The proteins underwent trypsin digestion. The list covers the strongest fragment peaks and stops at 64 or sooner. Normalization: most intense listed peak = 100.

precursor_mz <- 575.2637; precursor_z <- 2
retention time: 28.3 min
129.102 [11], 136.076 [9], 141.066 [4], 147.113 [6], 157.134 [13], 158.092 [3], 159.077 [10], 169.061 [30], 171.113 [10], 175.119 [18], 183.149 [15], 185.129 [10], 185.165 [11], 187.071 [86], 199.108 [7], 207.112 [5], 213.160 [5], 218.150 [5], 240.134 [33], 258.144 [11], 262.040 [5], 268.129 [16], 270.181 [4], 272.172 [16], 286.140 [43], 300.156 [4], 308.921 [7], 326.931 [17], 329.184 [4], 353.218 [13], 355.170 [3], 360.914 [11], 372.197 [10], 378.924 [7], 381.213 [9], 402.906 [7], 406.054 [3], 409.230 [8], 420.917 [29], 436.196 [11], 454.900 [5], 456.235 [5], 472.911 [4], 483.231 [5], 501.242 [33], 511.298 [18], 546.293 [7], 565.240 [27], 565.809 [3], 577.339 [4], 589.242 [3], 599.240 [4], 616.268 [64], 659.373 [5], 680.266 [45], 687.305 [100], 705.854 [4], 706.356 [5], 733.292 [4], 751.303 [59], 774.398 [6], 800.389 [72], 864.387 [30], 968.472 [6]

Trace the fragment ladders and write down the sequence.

Charge 2+ and m/z 575.2637 put the neutral mass of the precursor at 1148.513 Da.

y-ion series, C-terminus onward, starting at 19.018 (water plus a proton):
y1 175.119: +156.101 = R
y3 436.196: +261.077 = maybe M(+15.99) + N; order not shown
y4 565.240: +129.044 = E
y5 680.266: +115.026 = D
y6 751.303: +71.037 = A
y7 864.387: +113.084 = L/I
The last y ion falls 285.13 short of MH+, which corresponds to maybe E + R, or V + W; order not shown

With a proton (1.007) as the starting point, the b ladder from the N-terminus reads:
b? 187.071: +186.064 = maybe W, or A + D, or E + G; order not shown
b? 286.140: +99.069 = V

From these steps alone: [186.064]VLADE[261.077]R. Mass does not tell L from I, so L stands for either.

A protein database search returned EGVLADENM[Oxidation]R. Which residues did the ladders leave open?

Gap 186.064 -> EG (186.064)
Gap 261.077 -> NM[Oxidation] (261.078)
Total: 1148.513 Da calculated, 1148.513 Da from the precursor.

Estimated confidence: 99%
Assignments:
175.119 y1
436.196 y3
565.240 y4
680.266 y5
751.303 y6
864.387 y7
187.071 b2
286.140 b3
158.092 y1-NH3
372.197 y3-CH4SO
501.242 y4-CH4SO
616.268 y5-CH4SO
687.305 y6-CH4SO
733.292 y6-H2O
800.389 y7-CH4SO
169.061 b2-H2O
268.129 b3-H2O
381.213 b4-H2O
159.077 a2
258.144 a3
270.181 internal GVL
300.156 internal LAD